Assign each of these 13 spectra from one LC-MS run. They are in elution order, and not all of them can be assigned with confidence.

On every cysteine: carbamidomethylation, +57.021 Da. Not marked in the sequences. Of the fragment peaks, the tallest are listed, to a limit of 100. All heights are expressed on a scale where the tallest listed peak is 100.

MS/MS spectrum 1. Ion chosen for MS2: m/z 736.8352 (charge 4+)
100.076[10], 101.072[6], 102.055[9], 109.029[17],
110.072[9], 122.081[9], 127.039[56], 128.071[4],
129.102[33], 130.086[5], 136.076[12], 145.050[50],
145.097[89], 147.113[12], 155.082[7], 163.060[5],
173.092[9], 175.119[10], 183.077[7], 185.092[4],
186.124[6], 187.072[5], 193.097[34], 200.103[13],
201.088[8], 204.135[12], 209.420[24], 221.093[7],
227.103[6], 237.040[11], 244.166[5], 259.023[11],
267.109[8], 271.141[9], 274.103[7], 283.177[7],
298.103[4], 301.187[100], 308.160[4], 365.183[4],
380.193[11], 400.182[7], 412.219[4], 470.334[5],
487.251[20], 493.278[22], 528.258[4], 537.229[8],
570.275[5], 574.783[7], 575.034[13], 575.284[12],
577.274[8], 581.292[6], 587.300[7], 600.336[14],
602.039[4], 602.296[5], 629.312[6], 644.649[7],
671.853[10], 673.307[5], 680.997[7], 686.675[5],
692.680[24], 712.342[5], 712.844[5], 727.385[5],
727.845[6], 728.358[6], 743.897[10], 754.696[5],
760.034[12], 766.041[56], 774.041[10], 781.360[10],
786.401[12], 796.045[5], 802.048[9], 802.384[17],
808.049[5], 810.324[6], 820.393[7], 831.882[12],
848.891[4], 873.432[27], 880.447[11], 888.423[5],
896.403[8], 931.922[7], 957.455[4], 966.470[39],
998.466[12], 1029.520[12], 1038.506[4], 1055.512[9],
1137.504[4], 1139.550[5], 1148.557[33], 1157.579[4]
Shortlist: none found
Precursor neutral mass: 2943.312 Da

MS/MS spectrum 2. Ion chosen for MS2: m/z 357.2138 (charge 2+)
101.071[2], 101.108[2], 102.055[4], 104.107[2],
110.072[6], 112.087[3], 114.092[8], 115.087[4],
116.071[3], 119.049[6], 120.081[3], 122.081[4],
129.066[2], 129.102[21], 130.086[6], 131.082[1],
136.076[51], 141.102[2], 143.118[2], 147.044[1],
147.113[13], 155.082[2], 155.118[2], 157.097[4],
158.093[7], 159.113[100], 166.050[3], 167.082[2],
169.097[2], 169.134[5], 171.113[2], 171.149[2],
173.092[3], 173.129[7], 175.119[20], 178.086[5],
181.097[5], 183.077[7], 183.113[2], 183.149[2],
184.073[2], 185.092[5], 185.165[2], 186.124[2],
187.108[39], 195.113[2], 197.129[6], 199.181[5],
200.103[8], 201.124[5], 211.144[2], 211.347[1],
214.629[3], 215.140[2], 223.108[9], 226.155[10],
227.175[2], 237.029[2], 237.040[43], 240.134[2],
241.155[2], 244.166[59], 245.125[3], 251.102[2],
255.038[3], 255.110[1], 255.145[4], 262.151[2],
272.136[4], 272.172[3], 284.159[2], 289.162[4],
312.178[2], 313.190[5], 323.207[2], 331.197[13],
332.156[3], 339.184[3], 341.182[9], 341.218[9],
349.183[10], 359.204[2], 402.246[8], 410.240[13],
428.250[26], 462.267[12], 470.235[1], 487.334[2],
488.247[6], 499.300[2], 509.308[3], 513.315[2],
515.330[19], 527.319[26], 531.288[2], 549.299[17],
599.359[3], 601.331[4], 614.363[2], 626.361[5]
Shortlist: {"TLASPPK": "75%"}
Precursor neutral mass: 712.413 Da
Fragment matches:
101.108 → K immonium
129.102 → y1-H2O
130.086 → y1-NH3
147.113 → y1
197.129 → b2-H2O
214.629 → y4++
215.140 → b2
226.155 → y2-H2O
244.166 → y2
323.207 → y3-H2O
341.218 → y3
410.240 → y4-H2O
428.250 → y4
549.299 → b6-H2O

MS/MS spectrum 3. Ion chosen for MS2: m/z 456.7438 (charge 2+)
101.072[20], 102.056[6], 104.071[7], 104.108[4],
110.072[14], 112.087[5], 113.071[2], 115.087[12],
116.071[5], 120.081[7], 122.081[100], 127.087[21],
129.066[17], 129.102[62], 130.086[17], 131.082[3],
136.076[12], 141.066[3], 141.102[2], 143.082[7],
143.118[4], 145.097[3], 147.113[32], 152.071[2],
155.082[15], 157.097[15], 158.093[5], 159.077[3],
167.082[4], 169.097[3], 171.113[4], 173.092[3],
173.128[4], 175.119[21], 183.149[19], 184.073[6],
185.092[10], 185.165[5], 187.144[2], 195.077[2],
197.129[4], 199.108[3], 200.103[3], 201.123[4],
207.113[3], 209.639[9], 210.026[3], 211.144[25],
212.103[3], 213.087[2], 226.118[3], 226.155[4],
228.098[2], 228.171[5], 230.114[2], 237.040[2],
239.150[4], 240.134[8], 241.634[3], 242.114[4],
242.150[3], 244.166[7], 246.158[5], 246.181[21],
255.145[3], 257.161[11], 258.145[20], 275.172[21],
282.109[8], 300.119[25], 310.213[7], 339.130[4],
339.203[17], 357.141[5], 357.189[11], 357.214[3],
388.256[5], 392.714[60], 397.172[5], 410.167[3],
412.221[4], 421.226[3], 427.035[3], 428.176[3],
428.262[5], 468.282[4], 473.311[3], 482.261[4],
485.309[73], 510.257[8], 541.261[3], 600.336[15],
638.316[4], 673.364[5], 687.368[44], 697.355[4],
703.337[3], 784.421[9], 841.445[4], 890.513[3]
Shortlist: {"QPSDPQLK": "35%", "QPSPDLQK": "25%"}
Precursor neutral mass: 911.473 Da
Fragment matches for the leading candidate:
101.072 → a1
129.102 → y1-H2O
130.086 → y1-NH3
147.113 → y1
226.118 → b2
282.109 → int. PSD-H2O
300.119 → int. PSD
339.203 → int. PQL
388.256 → y3
392.714 → y7++
397.172 → int. PSDP
410.167 → b4-H2O
428.176 → b4
468.282 → y4-NH3
485.309 → y4
600.336 → y5
638.316 → int. PSDPQL
687.368 → y6
784.421 → y7

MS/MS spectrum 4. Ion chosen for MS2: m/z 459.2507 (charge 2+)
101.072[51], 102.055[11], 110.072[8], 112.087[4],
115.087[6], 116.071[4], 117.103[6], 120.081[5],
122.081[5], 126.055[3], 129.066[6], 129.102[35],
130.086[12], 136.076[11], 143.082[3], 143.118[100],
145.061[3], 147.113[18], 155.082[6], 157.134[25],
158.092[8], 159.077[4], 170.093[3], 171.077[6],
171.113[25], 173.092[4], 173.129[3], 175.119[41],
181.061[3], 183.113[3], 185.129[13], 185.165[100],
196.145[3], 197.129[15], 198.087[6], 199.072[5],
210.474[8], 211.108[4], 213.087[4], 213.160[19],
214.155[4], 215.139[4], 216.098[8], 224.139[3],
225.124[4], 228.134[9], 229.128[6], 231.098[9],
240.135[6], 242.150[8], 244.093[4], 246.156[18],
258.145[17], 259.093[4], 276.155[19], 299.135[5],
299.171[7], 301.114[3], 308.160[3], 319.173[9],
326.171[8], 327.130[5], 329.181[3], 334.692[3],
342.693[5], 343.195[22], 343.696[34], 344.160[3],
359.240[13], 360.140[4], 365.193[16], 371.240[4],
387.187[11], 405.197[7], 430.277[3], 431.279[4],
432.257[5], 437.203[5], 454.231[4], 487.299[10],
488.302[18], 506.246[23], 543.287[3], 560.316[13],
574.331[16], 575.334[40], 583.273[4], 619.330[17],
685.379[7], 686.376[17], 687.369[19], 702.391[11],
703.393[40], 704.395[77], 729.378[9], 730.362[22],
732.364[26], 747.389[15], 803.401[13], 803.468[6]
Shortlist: {"AVQLTEEK": "95%"}
Modified residues: none
Share of listed intensity explained: 34%
Precursor neutral mass: 916.487 Da
Order taken from the database: A1-V2
Fragment matches:
101.072 → Q immonium
102.055 → E immonium
129.102 → y1-H2O
130.086 → y1-NH3
143.118 → a2
147.113 → y1
171.113 → b2
258.145 → y2-H2O
276.155 → y2
299.171 → b3
343.195 → int. QLT
360.140 → int. TEE
365.193 → y6-H2O++
387.187 → y3-H2O
405.197 → y3
506.246 → y4
619.330 → y5
729.378 → y6-H2O
730.362 → y6-NH3
747.389 → y6
Likely interfering peptide: LVQSGAIAR (2+, m/z 457.78): y1 175.119, b2 213.160, y2 246.156, y3 359.240, y4 430.277, y5 487.299, y6 574.331, y7 702.391

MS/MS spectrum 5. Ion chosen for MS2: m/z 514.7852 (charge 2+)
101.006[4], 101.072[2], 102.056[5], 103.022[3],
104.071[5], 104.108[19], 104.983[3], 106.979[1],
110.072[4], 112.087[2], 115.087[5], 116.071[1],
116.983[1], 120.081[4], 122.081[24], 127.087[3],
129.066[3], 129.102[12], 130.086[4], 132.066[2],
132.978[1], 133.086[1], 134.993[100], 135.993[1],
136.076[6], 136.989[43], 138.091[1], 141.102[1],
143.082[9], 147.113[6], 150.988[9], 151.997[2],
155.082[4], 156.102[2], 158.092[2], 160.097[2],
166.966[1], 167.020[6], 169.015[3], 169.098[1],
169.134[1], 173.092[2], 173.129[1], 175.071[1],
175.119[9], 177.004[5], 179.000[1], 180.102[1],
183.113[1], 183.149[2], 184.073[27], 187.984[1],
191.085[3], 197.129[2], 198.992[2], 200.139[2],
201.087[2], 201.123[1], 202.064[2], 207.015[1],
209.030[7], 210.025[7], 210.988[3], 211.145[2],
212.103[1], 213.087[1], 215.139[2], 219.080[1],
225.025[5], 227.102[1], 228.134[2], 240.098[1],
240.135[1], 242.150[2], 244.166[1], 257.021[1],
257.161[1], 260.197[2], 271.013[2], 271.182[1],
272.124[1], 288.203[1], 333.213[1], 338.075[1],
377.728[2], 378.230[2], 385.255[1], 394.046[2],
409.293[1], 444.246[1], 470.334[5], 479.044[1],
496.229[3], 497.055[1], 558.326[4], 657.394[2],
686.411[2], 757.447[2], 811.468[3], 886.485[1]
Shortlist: {"AAEASEPLLK": "80%"}
Precursor neutral mass: 1027.556 Da
Fragment matches:
102.056 → E immonium
115.087 → a2
129.102 → y1-H2O
130.086 → y1-NH3
143.082 → b2
147.113 → y1
260.197 → y2
272.124 → b3
470.334 → y4
686.411 → y6
757.447 → y7
886.485 → y8

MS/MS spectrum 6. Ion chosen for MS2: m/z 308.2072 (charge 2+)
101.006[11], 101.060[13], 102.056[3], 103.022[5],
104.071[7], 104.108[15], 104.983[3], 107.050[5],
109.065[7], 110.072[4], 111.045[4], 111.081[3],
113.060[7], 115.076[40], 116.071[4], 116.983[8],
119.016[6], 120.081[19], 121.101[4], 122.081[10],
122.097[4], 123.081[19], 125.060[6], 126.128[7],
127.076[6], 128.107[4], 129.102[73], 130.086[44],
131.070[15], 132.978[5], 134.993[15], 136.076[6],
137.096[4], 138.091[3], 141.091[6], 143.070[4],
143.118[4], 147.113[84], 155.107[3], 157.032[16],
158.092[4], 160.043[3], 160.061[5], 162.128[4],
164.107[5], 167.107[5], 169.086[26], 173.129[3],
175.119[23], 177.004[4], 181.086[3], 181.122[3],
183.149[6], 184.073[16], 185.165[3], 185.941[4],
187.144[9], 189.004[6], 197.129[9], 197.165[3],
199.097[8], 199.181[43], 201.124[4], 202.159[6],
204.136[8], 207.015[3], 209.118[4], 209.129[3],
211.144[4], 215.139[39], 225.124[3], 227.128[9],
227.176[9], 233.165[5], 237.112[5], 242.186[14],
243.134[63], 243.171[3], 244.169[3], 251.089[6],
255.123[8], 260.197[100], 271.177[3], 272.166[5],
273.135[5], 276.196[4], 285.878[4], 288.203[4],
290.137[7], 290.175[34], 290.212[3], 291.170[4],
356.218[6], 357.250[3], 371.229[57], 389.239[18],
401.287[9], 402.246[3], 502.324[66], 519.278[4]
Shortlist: none found
Precursor neutral mass: 614.400 Da

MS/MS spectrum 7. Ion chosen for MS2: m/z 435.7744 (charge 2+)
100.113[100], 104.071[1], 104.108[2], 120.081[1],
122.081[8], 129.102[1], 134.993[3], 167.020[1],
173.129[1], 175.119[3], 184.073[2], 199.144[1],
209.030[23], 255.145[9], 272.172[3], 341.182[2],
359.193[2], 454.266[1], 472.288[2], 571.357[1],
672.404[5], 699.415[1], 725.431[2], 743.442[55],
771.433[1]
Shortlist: {"ALTLSLPR": "65%"}
Precursor neutral mass: 869.534 Da
Fragment matches:
175.119 → y1
255.145 → y2-NH3
272.172 → y2
472.288 → y4

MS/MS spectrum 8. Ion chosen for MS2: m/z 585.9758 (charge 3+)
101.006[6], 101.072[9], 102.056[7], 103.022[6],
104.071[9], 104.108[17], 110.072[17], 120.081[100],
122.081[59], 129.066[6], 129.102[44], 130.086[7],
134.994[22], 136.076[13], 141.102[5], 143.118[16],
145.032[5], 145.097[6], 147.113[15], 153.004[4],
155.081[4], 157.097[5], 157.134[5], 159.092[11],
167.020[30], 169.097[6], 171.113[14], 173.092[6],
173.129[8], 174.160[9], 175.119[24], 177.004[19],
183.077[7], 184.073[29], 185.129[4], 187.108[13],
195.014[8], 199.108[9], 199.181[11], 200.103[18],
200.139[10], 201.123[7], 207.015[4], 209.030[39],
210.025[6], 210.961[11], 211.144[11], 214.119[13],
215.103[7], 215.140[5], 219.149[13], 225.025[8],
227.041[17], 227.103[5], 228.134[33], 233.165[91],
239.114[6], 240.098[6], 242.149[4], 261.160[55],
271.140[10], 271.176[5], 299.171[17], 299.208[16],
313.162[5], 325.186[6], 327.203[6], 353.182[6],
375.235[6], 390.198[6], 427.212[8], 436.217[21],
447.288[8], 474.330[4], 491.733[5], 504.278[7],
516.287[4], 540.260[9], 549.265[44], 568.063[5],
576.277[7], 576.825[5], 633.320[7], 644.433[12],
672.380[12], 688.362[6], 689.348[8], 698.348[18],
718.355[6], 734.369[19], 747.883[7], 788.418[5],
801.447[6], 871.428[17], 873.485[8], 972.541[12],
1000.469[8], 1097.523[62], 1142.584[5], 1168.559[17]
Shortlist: unknown
Precursor neutral mass: 1754.906 Da

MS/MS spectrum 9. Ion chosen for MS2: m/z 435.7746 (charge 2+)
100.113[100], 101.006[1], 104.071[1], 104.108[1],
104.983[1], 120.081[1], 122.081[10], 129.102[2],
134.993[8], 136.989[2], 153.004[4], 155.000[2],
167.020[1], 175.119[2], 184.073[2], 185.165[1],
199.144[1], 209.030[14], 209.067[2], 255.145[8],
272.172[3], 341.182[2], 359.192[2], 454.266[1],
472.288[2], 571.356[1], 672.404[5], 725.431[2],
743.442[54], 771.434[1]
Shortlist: {"ALTLSLPR": "60%"}
Precursor neutral mass: 869.535 Da
Fragment matches:
175.119 → y1
255.145 → y2-NH3
272.172 → y2
472.288 → y4

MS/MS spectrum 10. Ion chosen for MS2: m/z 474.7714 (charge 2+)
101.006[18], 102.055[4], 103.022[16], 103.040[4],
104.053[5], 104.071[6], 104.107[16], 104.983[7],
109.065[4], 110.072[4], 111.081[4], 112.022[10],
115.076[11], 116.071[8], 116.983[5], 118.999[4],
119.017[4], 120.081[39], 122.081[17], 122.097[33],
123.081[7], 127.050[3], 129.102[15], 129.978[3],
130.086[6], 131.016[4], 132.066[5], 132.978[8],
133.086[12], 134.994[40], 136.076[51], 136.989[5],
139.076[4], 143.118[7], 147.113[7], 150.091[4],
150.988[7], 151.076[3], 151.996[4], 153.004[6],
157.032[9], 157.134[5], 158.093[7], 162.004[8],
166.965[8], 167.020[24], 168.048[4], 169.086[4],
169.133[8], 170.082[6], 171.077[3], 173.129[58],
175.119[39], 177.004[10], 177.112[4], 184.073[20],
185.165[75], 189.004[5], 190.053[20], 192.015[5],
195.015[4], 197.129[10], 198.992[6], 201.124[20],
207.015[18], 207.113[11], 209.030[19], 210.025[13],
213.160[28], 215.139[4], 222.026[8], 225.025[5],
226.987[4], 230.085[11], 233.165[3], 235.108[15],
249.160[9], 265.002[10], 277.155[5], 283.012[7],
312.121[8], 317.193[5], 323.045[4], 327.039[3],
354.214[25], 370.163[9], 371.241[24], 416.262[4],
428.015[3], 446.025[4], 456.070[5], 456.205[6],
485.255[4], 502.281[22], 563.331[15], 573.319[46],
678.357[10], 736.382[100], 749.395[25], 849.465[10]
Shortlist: not identified
Precursor neutral mass: 947.528 Da

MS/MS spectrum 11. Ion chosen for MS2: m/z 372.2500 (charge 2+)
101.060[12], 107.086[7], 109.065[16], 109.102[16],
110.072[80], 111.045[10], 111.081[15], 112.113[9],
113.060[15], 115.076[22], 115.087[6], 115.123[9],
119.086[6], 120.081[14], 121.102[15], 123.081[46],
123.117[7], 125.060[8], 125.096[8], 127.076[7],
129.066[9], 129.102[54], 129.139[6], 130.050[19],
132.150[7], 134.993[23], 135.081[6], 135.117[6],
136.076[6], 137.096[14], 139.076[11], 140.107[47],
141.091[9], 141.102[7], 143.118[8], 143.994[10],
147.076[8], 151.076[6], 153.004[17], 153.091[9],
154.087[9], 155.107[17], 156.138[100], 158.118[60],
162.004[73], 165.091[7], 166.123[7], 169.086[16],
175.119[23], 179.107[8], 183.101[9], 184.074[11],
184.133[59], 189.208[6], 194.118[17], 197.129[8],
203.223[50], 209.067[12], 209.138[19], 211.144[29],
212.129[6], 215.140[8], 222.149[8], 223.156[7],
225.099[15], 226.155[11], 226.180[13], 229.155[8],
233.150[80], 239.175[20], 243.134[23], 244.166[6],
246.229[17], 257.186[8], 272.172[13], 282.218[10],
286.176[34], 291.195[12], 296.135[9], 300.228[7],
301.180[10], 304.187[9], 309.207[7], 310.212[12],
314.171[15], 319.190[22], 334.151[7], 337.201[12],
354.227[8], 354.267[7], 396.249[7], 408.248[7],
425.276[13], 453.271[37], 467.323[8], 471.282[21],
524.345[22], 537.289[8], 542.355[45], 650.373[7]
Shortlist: none found
Precursor neutral mass: 742.485 Da

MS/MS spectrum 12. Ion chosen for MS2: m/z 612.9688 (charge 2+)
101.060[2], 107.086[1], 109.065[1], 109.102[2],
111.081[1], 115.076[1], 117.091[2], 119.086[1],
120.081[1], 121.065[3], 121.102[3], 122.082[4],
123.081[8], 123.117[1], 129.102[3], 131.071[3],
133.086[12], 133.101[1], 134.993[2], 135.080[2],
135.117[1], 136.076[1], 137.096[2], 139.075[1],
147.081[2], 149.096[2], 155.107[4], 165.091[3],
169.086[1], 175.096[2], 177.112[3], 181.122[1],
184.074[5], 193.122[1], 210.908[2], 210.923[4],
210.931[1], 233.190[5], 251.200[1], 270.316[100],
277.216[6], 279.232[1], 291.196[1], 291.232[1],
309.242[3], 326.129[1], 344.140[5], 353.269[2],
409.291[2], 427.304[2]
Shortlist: no confident match
Precursor neutral mass: 1223.923 Da

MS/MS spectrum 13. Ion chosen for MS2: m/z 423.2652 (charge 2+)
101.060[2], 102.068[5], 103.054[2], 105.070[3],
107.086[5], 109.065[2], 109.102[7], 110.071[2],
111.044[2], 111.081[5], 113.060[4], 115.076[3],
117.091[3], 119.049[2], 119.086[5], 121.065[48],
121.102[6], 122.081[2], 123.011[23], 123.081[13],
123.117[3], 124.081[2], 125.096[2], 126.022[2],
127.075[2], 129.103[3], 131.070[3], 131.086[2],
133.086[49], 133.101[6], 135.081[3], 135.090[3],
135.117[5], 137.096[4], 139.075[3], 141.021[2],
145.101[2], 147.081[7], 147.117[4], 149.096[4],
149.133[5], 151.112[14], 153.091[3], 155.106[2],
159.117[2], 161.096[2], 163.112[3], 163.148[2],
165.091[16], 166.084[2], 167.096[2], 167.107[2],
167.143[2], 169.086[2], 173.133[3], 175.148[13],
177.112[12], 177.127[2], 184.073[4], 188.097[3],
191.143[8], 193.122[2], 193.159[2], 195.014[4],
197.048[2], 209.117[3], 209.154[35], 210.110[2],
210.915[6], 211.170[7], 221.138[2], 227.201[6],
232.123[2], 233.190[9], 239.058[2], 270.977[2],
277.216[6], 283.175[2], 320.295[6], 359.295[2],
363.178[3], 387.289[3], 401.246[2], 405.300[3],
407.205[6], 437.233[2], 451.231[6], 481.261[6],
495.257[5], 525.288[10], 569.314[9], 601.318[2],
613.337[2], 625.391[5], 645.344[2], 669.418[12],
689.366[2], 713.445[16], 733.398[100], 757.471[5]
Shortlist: unassigned
Precursor neutral mass: 844.516 Da

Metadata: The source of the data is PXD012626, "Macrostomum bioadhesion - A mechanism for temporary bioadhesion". The sample was prepared from Macrostomum lignano. Conditions of this sample: strain: DV1. Protease used: trypsin. Instrument: Q Exactive (fragmentation by HCD).